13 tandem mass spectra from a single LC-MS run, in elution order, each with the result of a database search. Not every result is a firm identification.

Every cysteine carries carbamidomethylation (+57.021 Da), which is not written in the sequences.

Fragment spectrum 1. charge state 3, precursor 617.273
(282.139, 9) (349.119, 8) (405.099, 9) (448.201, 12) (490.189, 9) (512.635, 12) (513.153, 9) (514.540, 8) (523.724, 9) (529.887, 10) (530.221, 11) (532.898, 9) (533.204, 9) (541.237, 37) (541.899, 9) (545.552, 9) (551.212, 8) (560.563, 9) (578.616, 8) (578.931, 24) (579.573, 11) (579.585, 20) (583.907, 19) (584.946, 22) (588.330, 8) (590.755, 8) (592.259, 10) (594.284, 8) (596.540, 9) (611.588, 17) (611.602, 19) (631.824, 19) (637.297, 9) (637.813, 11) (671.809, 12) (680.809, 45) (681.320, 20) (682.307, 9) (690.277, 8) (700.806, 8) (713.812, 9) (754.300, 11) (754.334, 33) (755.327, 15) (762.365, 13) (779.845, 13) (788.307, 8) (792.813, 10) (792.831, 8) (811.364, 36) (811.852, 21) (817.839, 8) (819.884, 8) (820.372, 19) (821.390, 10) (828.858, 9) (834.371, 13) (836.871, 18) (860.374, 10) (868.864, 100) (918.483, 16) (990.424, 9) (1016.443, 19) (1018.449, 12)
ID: IDNM(ox)SSAVPNHS(ph)PEKK
ID confidence: 0.80
Other contenders: anything else [0.20]
Precursor neutral mass: 1848.797 Da
Peak assignments:
349.119  int NM(ox)S
490.189  b4+
541.237  y14+++
611.602  precursor-NH3+++
631.824  y12-H3PO4++
637.297  y11++
671.809  y12-H2O++
680.809  y12++
754.334  y13++
762.365  y14-H3PO4++
788.307  b14++
811.364  y14++
819.884  y15-H3PO4++
834.371  b8+
836.871  y15-CH4SO++
868.864  y15++
918.483  y8-H3PO4+
1016.443  y8+

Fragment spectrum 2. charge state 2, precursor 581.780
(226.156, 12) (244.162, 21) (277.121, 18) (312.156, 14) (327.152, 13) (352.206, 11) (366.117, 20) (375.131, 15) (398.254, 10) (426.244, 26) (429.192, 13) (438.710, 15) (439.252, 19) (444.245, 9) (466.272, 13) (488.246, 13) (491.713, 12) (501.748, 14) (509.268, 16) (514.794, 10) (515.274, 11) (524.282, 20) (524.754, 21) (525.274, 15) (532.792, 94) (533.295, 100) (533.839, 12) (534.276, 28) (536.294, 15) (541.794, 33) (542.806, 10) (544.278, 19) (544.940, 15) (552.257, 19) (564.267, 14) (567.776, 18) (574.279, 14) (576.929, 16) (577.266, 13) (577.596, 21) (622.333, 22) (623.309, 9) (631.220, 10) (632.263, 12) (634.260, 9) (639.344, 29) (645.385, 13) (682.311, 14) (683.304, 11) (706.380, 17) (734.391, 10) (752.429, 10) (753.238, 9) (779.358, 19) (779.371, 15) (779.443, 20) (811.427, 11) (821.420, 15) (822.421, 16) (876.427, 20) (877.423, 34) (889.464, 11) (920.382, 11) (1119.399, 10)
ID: RSS(ph)LPPNSPK
ID confidence: 0.60
Other contenders: RS(ph)SLPPNSPK [0.25]; anything else [0.15]
The site of the modification is ambiguous.
Protein match: C-myc promoter-binding protein (DENND4A, Q7Z401) | Precursor neutral mass: 1161.545 Da
Peak assignments (top candidate):
226.156  y2-H2O+
244.162  y2+
426.244  b4-H3PO4+
524.282  y5-H2O+
525.274  y5-NH3+
532.792  precursor-H3PO4++
533.295  precursor-H3PO4++ 13C
639.344  y6+
734.391  b7-H3PO4+
752.429  y7+
821.420  b8-H3PO4+
822.421  b8-H3PO4+ 13C

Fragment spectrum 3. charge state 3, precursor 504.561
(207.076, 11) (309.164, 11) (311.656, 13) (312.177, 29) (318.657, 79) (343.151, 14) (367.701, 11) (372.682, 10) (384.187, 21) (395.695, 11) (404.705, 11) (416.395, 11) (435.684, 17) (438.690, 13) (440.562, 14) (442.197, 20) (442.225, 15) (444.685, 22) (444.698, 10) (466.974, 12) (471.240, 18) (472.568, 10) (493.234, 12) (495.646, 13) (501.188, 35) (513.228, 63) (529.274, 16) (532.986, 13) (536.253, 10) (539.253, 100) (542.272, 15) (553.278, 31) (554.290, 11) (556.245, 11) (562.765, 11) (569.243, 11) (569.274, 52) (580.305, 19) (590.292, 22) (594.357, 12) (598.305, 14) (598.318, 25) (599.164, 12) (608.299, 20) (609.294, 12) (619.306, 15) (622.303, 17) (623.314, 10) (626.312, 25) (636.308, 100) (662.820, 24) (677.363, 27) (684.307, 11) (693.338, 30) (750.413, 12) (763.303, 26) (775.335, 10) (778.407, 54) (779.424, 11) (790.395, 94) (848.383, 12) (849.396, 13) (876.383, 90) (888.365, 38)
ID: TPKDS(ph)PGIPPSAGAH
ID confidence: 0.70
Other contenders: T(ph)PKDSPGIPPSAGAH [0.05]; anything else [0.25]
The site of the modification is ambiguous.
Precursor neutral mass: 1510.661 Da
Peak assignments (top candidate):
318.657  y7++
384.187  int PSAGA
438.690  b8++
442.197  y5+
442.225  b4+
539.253  y6+
608.299  b6-H3PO4+
636.308  y7+
763.303  b7+
778.407  b8-H3PO4+
848.383  a8+
876.383  b8+

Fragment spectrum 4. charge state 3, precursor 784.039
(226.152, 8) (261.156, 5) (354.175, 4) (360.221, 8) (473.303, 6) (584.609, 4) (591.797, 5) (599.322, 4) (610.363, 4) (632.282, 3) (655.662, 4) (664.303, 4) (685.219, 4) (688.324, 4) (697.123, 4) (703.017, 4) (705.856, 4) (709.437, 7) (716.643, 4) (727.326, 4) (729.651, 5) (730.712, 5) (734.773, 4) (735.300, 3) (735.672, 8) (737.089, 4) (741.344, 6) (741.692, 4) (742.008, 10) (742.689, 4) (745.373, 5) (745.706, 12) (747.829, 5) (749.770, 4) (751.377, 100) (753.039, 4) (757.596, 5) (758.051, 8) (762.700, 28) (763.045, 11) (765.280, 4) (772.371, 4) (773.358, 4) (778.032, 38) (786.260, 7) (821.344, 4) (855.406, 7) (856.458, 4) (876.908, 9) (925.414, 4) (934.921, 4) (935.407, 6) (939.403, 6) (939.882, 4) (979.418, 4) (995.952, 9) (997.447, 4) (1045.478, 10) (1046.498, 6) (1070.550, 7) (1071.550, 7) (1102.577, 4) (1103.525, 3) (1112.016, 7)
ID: KPSGLN(deam)GEAS(ph)KSQEM(ox)VHLVNK
ID confidence: 0.75
Other contenders: anything else [0.25]
Precursor neutral mass: 2349.095 Da
Peak assignments:
226.152  b2+
261.156  y2+
360.221  y3+
473.303  y4+
591.797  y10-H2O++
610.363  y5+
709.437  y6+
741.344  y20+++
747.829  b14++
751.377  precursor-H3PO4+++
762.700  precursor-CH4SO+++
772.371  b15-H3PO4++
778.032  precursor-H2O+++
821.344  b15++
855.406  b9+
856.458  y7+
876.908  y15++
925.414  y16-H2O++
939.403  b17++
995.952  b18++
1045.478  b19++

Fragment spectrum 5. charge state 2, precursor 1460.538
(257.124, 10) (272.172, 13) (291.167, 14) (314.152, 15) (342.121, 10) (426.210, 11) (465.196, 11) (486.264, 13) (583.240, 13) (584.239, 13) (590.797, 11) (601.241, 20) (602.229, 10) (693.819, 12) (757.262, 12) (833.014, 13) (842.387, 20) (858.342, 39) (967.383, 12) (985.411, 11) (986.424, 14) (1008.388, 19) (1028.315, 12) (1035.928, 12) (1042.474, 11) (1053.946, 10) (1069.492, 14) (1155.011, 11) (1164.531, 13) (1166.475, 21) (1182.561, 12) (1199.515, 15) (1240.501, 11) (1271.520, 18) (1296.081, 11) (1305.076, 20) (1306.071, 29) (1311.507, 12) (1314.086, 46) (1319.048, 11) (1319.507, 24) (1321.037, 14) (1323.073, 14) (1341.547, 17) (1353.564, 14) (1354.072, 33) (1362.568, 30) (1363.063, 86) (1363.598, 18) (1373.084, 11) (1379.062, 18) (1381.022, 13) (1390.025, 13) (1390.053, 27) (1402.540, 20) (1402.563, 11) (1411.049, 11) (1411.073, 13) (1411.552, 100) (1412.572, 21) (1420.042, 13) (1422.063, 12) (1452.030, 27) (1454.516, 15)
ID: SPDEATAADQESEDDLS(ph)AS(ph)RTS(ph)LER
ID confidence: 0.15
Other contenders: SPDEATAADQES(ph)EDDLSAS(ph)RTS(ph)LER [0.10]; SPDEATAADQES(ph)EDDLS(ph)ASRTS(ph)LER [0.05]; SPDEATAADQESEDDLS(ph)ASRT(ph)S(ph)LER [0.05]; anything else [0.65]
The site of the modification is ambiguous.
Precursor neutral mass: 2919.061 Da
Peak assignments (top candidate):
486.264  y4-H3PO4+
584.239  y4+
601.241  b6+
858.342  b9+
1008.388  y7+
1319.507  y23-H3PO4++
1411.552  precursor-H3PO4++
1452.030  precursor-NH3++

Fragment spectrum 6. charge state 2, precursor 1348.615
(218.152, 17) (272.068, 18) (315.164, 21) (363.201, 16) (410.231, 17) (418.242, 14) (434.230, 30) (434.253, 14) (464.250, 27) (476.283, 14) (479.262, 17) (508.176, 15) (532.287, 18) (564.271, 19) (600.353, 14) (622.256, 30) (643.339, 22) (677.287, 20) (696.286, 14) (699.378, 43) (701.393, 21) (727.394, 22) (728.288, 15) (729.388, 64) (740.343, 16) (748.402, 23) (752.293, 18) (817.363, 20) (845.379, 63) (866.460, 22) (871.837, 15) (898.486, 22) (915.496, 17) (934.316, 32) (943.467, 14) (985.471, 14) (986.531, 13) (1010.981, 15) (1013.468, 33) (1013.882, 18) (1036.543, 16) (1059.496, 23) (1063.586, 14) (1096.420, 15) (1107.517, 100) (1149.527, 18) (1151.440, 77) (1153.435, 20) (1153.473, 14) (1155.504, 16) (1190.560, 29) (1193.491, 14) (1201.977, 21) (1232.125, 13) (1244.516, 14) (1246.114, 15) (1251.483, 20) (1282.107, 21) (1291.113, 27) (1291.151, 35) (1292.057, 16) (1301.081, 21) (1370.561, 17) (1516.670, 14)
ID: LSTT(ph)PPPAPAPAPAPVPSTDECEDAK
ID confidence: 0.20
Other contenders: LS(ph)TTPPPAPAPAPAPVPSTDECEDAK [0.05]; anything else [0.75]
The site of the modification is ambiguous.
Precursor neutral mass: 2695.215 Da
Peak assignments (top candidate):
218.152  y2+
315.164  y3-H2O+
363.201  int PPPA
622.256  y5+
677.287  b6+
845.379  b8+
915.496  b10-H3PO4+
985.471  a10+
1013.468  b10+
1107.517  y22++
1151.440  y10+
1292.057  y25++

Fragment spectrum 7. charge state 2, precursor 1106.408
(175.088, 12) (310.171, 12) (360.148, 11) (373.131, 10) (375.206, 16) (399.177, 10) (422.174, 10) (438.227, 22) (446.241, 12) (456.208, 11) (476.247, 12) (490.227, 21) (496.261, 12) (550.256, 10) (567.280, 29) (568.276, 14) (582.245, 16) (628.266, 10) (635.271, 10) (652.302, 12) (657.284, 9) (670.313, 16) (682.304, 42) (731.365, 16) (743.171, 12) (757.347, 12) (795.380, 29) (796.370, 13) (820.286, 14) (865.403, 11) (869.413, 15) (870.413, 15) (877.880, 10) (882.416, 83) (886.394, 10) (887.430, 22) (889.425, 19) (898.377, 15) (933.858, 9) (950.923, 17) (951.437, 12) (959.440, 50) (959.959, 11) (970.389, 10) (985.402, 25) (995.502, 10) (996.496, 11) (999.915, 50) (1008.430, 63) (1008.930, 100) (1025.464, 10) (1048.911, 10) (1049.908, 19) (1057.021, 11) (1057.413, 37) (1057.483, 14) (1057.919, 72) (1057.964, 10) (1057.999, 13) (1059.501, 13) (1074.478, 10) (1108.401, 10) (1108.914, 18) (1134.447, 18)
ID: TGSNIS(ph)GAS(ph)S(ph)DISLDEQYK
ID confidence: 0.90
Protein match: Oxysterol-binding protein 1 (OSBP, P22059) | Precursor neutral mass: 2210.801 Da
Peak assignments:
310.171  y2+
360.148  b4+
373.131  int DEQ
438.227  y3+
456.208  b5-NH3+
550.256  y4-NH3+
567.280  y4+
670.313  b8-H3PO4+
682.304  y5+
795.380  y6+
865.403  y7-NH3+
882.416  y7+
995.502  y8+
996.496  y8+ 13C
1057.413  precursor-H3PO4++
1057.919  precursor-H3PO4++ 13C

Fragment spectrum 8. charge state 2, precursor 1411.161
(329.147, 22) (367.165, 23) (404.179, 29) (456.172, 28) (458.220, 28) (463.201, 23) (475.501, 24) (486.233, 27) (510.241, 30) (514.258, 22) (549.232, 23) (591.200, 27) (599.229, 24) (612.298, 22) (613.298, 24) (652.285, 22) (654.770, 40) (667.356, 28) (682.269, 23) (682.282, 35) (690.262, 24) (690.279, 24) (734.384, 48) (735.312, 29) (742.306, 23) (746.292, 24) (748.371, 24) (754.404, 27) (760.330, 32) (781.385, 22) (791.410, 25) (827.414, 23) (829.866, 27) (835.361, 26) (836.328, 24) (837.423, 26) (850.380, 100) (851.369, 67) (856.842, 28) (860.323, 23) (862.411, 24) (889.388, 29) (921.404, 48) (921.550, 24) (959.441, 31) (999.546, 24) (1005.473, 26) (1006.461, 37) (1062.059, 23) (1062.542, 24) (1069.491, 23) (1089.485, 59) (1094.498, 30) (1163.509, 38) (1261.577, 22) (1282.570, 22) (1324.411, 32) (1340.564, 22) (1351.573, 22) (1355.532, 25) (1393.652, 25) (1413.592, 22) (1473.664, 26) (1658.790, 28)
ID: PISADQM(ox)FVSAPVNSTAPAAPAPSSS(ph)PK
ID confidence: 0.45
Other contenders: PISADQM(ox)FVSAPVNSTAPAAPAPSS(ph)SPK [0.20]; anything else [0.35]
The site of the modification is ambiguous.
Precursor neutral mass: 2820.307 Da
Peak assignments (top candidate):
612.298  b6+
682.282  y6+
735.312  y7-H2O+
742.306  b7-NH3+
850.380  y8+
889.388  b8-NH3+
921.404  y9+
1005.473  b9+
1062.542  y12-H3PO4+
1089.485  y11+
1261.577  y13+
1658.790  y17+

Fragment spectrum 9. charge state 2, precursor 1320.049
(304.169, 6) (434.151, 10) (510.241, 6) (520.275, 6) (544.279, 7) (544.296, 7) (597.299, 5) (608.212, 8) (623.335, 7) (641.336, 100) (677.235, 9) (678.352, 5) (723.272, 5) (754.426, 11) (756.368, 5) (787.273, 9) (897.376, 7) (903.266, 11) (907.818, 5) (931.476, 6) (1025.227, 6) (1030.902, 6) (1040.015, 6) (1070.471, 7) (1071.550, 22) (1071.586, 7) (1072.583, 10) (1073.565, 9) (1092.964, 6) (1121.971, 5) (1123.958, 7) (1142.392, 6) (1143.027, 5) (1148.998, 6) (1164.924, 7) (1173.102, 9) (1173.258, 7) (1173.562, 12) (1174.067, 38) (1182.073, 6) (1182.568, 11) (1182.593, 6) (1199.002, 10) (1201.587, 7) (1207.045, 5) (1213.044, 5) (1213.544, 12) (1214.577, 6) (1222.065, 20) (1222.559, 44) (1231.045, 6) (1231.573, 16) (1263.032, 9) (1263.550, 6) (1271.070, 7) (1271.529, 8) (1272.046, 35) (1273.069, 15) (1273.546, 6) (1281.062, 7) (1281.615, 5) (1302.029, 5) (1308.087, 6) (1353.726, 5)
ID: RS(ph)QSS(ph)S(ph)QGDNPLAPGYLPPHYK
ID confidence: 0.30
Other contenders: RSQS(ph)S(ph)S(ph)QGDNPLAPGYLPPHYK [0.25]; RS(ph)QS(ph)SS(ph)QGDNPLAPGYLPPHYK [0.20]; RS(ph)QS(ph)S(ph)SQGDNPLAPGYLPPHYK [0.10]; anything else [0.15]
The site of the modification is ambiguous.
Protein match: Protein FAM83H (FAM83H, Q6ZRV2) | Precursor neutral mass: 2638.083 Da
Peak assignments (top candidate):
434.151  b3-H2O+
544.296  y4+
608.212  b5-H3PO4+
641.336  y5+
754.426  y6+
903.266  b7-H3PO4+
1071.550  y9+
1271.070  precursor-H3PO4++

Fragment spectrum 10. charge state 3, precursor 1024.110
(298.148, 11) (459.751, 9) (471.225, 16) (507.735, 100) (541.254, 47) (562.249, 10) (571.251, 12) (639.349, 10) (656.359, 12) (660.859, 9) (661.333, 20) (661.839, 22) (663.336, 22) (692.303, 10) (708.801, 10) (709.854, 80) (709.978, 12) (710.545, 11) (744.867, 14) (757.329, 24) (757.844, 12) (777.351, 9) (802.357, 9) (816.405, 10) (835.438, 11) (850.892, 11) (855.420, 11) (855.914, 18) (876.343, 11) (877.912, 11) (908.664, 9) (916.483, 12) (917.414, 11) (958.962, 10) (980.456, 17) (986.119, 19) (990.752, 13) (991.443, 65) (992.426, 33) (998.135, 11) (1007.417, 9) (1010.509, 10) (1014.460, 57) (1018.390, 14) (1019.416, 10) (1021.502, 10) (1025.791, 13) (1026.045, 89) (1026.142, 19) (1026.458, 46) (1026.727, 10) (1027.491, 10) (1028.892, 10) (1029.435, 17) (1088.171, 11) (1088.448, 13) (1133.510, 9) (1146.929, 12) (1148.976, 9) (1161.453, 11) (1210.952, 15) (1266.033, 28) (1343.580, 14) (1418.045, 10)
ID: ATAPEAPS(ph)PPSADVNS(ph)PPPLPPPTS(ph)PGGPK
ID confidence: 0.35
Other contenders: ATAPEAPS(ph)PPS(ph)ADVNSPPPLPPPTS(ph)PGGPK [0.10]; anything else [0.55]
The site of the modification is ambiguous.
Precursor neutral mass: 3069.308 Da
Peak assignments (top candidate):
507.735  y10++
541.254  b6+
660.859  y14-H3PO4++
661.333  y13++
661.839  y13++ 13C
709.854  y14++
802.357  y8-H2O+
916.483  y10-H3PO4+
917.414  y9+
991.443  precursor-H3PO4+++
1014.460  y10+
1133.510  y22++

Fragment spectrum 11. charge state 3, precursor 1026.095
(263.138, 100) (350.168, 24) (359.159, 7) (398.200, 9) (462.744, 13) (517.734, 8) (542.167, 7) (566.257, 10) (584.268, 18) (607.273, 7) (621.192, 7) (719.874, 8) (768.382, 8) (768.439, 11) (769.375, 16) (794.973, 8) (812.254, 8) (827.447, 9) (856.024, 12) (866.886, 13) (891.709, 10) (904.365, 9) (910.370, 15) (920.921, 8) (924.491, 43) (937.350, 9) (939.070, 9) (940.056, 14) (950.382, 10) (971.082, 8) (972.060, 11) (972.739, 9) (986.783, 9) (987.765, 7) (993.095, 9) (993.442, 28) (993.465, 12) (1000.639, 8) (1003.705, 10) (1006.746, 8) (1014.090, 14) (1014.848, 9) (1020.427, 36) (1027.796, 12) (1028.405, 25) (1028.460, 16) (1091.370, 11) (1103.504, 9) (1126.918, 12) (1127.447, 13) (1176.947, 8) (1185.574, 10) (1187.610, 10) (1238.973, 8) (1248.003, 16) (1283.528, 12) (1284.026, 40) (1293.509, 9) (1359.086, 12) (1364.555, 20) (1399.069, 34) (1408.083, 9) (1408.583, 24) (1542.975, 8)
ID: no peptide assigned
Precursor neutral mass: 3075.263 Da

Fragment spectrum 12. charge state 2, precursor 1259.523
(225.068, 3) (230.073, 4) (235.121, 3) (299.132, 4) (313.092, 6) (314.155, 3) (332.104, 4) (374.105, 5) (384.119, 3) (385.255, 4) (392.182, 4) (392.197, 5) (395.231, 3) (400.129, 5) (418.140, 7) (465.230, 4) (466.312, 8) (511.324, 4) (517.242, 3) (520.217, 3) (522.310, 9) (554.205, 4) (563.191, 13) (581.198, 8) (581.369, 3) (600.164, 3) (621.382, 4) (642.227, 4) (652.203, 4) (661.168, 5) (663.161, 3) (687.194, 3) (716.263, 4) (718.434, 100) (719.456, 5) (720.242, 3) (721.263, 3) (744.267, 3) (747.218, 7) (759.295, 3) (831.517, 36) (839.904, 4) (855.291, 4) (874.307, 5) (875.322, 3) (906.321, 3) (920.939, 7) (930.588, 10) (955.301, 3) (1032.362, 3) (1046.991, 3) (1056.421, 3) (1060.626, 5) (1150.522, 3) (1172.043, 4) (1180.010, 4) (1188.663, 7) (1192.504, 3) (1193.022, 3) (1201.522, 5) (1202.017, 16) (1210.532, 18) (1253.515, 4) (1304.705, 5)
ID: S(ph)TCSYYEDEDEEVLPVLRPH
ID confidence: 0.60
Other contenders: STCS(ph)YYEDEDEEVLPVLRPH [0.15]; ST(ph)CSYYEDEDEEVLPVLRPH [0.10]
The site of the modification is ambiguous.
Protein match: Nuclear receptor coactivator 7 (NCOA7, Q8NI08) | Precursor neutral mass: 2517.031 Da
Peak assignments (top candidate):
418.140  b4-H3PO4+
466.312  int PVLR
522.310  y4+
581.198  b5-H3PO4+
621.382  y5+
661.168  b5-H2O+
718.434  y6+
744.267  b6-H3PO4+
831.517  y7+
930.588  y8+
1188.663  y10+
1210.532  precursor-H3PO4++

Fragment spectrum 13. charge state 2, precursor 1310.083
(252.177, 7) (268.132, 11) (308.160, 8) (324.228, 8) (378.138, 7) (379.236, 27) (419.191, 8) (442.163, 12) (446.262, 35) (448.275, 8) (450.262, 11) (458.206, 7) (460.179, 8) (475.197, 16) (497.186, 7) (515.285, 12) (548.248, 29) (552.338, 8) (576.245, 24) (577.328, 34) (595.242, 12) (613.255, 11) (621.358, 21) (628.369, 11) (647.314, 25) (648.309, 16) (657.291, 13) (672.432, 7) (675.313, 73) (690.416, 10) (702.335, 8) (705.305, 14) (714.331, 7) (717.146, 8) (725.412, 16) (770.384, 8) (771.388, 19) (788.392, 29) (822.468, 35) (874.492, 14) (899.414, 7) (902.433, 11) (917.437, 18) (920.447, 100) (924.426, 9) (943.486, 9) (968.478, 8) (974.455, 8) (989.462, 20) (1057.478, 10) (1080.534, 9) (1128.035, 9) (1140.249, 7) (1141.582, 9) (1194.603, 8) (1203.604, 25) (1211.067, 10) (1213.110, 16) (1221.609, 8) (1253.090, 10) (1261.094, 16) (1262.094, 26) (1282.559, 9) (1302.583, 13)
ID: TPS(ph)PLVLEGTIEQSS(ph)PPLS(ph)PTTK
ID confidence: 0.45
Other contenders: T(ph)PSPLVLEGTIEQSS(ph)PPLS(ph)PTTK [0.45]; anything else [0.10]
The site of the modification is ambiguous.
Protein match: Lymphocyte-specific protein 1 (LSP1, P33241) | Precursor neutral mass: 2618.151 Da
Peak assignments (top candidate):
268.132  b3-H3PO4+
446.262  y4+
475.197  int PS(ph)PL
515.285  y5-H3PO4+
548.248  a5+
552.338  int PLVLE
576.245  b5+
577.328  b6-H3PO4+
595.242  y5-H2O+
613.255  y5+
628.369  y6-H3PO4+
647.314  a6+
657.291  b6-H2O+
675.313  b6+
690.416  b7-H3PO4+
725.412  y7-H3PO4+
770.384  b7-H2O+
788.392  b7+
822.468  y8-H3PO4+
899.414  b8-H2O+
902.433  y8-H2O+
917.437  b8+
920.447  y8+
974.455  b9+
989.462  y9-H3PO4+
1057.478  b10-H2O+
1261.094  precursor-H3PO4++

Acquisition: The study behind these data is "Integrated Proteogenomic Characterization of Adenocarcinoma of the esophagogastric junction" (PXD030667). The specimen is from Homo sapiens. Proteolysis was carried out with trypsin. Instrument of acquisition: autoflex.